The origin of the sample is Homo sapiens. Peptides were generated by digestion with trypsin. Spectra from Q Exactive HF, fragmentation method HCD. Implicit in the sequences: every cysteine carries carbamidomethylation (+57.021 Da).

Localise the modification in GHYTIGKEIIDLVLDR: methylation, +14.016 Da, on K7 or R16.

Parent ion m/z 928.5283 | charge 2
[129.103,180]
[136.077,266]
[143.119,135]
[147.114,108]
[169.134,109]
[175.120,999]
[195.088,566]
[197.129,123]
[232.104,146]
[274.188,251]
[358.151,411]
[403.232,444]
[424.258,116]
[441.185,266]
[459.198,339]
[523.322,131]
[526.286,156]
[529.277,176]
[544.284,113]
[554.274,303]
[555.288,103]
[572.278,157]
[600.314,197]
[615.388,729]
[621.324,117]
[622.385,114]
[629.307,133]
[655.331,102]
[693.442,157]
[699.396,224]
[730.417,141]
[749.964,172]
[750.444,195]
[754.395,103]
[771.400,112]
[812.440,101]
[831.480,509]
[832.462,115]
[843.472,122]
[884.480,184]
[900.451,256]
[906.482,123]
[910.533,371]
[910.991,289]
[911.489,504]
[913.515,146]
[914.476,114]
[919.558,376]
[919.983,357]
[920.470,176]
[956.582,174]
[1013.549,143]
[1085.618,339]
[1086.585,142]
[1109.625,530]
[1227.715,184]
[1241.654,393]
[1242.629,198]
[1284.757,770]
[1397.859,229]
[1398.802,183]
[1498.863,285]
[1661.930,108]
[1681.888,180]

Site: K7. Peptide: GHYTIGK(me)EIIDLVLDR. Checked against y1 at 175.120, y3 at 403.232 and y5 at 615.388: K7 fits, no fit for R16.

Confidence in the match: probable
Fragment matches: 175.120 -> y1, 403.232 -> y3, 615.388 -> y5, 730.417 -> y6, 956.582 -> y8, 1085.618 -> y9, 1227.715 -> y10, 1284.757 -> y11, 1397.859 -> y12, 1498.863 -> y13, 1661.930 -> y14, 831.480 -> y14(2+), 195.088 -> b2, 358.151 -> b3, 459.198 -> b4, 572.278 -> b5, 629.307 -> b6, 771.400 -> b7, 900.451 -> b8, 1013.549 -> b9, 1241.654 -> b11, 621.324 -> b11(2+), 1681.888 -> b15, 441.185 -> b4-18, 554.274 -> b5-18, 754.395 -> b7-17, 832.462 -> b15-18(2+), 136.077 -> imm. Y